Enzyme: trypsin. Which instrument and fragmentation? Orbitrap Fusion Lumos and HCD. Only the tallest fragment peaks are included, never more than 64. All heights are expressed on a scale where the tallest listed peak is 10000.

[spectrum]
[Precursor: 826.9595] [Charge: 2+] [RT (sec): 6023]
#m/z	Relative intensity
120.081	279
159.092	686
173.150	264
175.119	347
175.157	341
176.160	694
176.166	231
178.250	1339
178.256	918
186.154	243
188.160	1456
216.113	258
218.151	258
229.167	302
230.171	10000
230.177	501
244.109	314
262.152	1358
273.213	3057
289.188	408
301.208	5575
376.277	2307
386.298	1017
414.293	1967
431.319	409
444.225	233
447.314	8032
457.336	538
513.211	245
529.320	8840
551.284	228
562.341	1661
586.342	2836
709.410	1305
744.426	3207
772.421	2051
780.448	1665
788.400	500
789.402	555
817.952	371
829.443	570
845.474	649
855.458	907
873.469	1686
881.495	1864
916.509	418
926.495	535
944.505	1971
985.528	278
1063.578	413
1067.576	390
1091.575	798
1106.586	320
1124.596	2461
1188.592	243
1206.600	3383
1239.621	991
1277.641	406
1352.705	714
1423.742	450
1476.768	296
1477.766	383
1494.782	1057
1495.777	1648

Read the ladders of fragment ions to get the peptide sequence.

The precursor's neutral mass is 1651.904 Da, given m/z 826.9595 and charge 2+.

The y ladder begins at 19.018 (water plus a proton) and is read from the C-terminus:
y1 376.277: +357.259 = K(+229.16)
y2 447.314: +71.037 = A
y3 562.341: +115.027 = D
y4 709.410: +147.069 = F
y5 780.448: +71.038 = A
y6 881.495: +101.047 = T
y7 1067.576: +186.081 = W
y8 1124.596: +57.020 = G
y9 1239.621: +115.025 = D
y10 1352.705: +113.084 = L/I
From the last y ion up to MH+: 300.21 = A with the terminal +229.16

b series (read from the N-terminus; start 1.007, a proton):
b1 301.208: +300.201 = A with the terminal +229.16
b2 414.293: +113.085 = L/I
b3 529.320: +115.027 = D
b4 586.342: +57.022 = G
b5 772.421: +186.079 = W
b6 873.469: +101.048 = T
b7 944.505: +71.036 = A
b8 1091.575: +147.070 = F
b9 1206.600: +115.025 = D
b10 1277.641: +71.041 = A
Spacing between the final b ion and MH+ minus water: 357.26 = K(+229.16)

Assigned peptide [TMT6plex]-ALDGWTAFDAK[TMT6plex], theoretical mass 1651.898 Da. The steps do not tell L from I, so the letters chosen there are not shown by the ladders.

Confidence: very strong
Assignments: 376.277 = y1 | 447.314 = y2 | 562.341 = y3 | 709.410 = y4 | 780.448 = y5 | 881.495 = y6 | 1067.576 = y7 | 1124.596 = y8 | 1239.621 = y9 | 1352.705 = y10 | 301.208 = b1 | 414.293 = b2 | 529.320 = b3 | 586.342 = b4 | 772.421 = b5 | 873.469 = b6 | 944.505 = b7 | 1091.575 = b8 | 1206.600 = b9 | 1277.641 = b10 | 1106.586 = y8-18 | 855.458 = b6-18 | 926.495 = b7-18 | 1188.592 = b9-18 | 273.213 = a1 | 386.298 = a2 | 744.426 = a5 | 845.474 = a6 | 916.509 = a7 | 1063.578 = a8 | 817.952 = parent-18^2 | 216.113 = GW-28 internal | 244.109 = GW internal | 120.081 = Imm-F | 159.092 = Imm-W | 230.171 = cleaved tag